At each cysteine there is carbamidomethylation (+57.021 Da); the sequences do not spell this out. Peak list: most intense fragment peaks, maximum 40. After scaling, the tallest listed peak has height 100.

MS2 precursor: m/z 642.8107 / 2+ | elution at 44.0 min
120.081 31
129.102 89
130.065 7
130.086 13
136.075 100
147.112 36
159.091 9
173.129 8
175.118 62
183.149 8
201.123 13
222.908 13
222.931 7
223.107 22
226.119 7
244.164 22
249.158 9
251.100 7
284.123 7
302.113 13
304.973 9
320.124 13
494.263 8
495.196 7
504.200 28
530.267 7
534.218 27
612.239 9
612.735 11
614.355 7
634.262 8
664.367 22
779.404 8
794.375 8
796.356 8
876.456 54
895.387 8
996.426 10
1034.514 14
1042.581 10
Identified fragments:
175.12: y1
494.26: y4
664.37: y6
779.40: y7
876.46: y8
1034.51: y10
251.10: b2
320.12: b3-H2O
223.11: a2
284.12: int. APN[Deamidated]
120.08: Imm-F
136.08: Imm-Y
Sequences that fit:
- YSSAPN[Deamidated]AVAFTR, probability 99%
Monoisotopic mass: 1283.6146 Da
Mass error: -6.0 ppm
Intensity explained: 46%
Backbone bonds with an ion: 6 of 11
Species: Mus musculus
Observed mass: 1283.607 Da

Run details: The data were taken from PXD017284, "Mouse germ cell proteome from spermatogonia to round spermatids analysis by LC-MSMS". Material from Mus musculus was analysed. Recorded for this sample: material: male germ cells; fraction: fraction 2. The digesting enzyme was trypsin. Note that the data were acquired on Q Exactive HF with HCD fragmentation.